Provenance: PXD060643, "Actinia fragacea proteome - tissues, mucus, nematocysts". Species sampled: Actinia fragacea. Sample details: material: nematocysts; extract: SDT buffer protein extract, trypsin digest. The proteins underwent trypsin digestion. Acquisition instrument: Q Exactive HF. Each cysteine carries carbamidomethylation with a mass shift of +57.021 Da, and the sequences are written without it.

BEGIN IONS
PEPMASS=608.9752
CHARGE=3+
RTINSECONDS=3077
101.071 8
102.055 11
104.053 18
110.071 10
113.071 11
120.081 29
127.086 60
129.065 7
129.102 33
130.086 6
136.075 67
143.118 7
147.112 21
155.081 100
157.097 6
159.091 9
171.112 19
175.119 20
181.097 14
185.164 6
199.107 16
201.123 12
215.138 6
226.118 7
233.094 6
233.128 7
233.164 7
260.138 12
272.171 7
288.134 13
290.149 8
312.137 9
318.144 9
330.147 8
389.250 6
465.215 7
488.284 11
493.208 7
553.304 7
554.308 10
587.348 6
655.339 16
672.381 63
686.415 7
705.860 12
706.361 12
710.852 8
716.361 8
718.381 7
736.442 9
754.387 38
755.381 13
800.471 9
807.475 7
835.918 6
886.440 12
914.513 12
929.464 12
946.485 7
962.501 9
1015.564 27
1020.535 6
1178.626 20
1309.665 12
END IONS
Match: GPYPTMYTNKPWTIR
Probability correct: 0.99
Molecular formula: C85H125N21O22S
Monoisotopic mass: 1823.9029 Da
Measured neutral mass: 1823.904 Da
Order taken from the database: G1-P2, P11-W12, T13-I14
Assigned peaks: 104.05 = immonium M, 127.09 = a2, 136.08 = immonium Y, 155.08 = b2, 159.09 = immonium W, 171.11 = internal PT-CO, 175.12 = y1, 181.10 = internal PT-H2O, 199.11 = internal PT, 215.14 = internal TI, 233.09 = internal TM, 260.14 = internal WT-CO, 288.13 = internal WT, 290.15 = a3, 312.14 = internal PTM-H2O, 318.14 = b3, 330.15 = internal PTM, 389.25 = y3, 493.21 = internal YPTM, 655.34 = y10 2+, 672.38 = y5, 705.86 = y11 2+, 706.36 = y11 2+ 13C, 754.39 = y12 2+, 800.47 = y6, 835.92 = y13 2+, 914.51 = y7, 1015.56 = y8, 1178.63 = y9, 1309.67 = y10